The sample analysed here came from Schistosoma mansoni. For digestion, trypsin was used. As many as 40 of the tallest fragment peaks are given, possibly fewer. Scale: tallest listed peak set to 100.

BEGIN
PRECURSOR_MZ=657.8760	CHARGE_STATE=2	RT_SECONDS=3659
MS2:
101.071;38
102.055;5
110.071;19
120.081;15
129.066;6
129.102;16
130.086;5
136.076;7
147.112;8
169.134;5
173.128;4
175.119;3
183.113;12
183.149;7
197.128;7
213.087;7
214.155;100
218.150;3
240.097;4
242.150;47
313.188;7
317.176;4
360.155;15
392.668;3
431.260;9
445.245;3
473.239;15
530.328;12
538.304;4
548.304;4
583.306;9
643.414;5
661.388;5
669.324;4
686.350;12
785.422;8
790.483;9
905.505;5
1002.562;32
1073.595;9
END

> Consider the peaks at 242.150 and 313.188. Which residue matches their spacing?
That is a gap of 71.038, so it matches alanine (A) (residue mass 71.037).

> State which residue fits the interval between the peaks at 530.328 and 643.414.
A residue mass of 113.084, that of leucine or isoleucine (L/I), matches the observed gap of 113.086.

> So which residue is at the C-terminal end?
The residue is lysine (K).

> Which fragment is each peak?
147.11 -> y1 +K | 218.15 -> y2 +A | 431.26 -> y4 +NV | 530.33 -> y5 +V | 643.41 -> y6 +L | 790.48 -> y7 +F | 905.51 -> y8 +D | 1002.56 -> y9 +P | 1073.60 -> y10 +A | 129.07 -> b1 +[Carbamidomethyl]-A | 242.15 -> b2 +L | 313.19 -> b3 +A | 785.42 -> b7 | 129.10 -> y1-18 | 130.09 -> y1-17 | 101.07 -> a1 | 214.16 -> a2 | 213.09 -> internal-PD | 360.16 -> internal-PDF | 473.24 -> internal-PDFL | 686.35 -> internal-PDFLVN | 120.08 -> immonium F

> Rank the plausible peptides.
[Carbamidomethyl]-ALAPDFLVNVAK
Certainty: good

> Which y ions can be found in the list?
y1, y2, y4, y5, y6, y7, y8, y9 and y10.

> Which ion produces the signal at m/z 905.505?
Ion: y8. m/z: 905.505. Corresponds to the last 8 residues (DFLVNVAK), charge 1+.

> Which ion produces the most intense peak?
m/z 214.155 = a2; the first 2 residues (AL), charge 1+, minus CO.

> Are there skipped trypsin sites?
It has none.